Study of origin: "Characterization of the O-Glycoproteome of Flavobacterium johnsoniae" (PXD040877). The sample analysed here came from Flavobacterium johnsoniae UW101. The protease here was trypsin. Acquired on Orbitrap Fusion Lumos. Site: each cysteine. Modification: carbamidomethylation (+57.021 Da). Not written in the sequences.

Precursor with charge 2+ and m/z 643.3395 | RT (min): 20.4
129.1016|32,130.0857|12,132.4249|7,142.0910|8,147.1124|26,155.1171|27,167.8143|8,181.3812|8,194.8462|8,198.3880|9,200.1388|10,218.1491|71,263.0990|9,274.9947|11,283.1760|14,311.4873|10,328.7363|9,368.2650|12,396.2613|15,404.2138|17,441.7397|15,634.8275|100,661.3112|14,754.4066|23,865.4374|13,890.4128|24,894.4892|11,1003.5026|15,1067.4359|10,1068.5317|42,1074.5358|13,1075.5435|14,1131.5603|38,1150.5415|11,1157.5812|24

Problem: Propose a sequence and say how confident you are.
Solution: (+26.02)-KGALTQEQADAK
Estimated probability: 0.90

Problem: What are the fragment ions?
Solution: 147.1124 -> y1, 218.1491 -> y2, 404.2138 -> y4, 661.3112 -> y6, 890.4128 -> y8, 1003.5026 -> y9, 1074.5358 -> y10, 1131.5603 -> y11, 155.1171 -> b1, 283.1760 -> b3, 396.2613 -> b4, 754.4066 -> b7, 441.7397 -> b8^2, 1068.5317 -> b10, 129.1016 -> y1-H2O, 130.0857 -> y1-NH3, 200.1388 -> y2-H2O, 865.4374 -> b8-NH3, 368.2650 -> a4, 634.8275 -> prec-NH3^2, 1075.5435 -> y10 13C

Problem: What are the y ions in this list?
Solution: y1, y2, y4, y6, y8, y9, y10 and y11.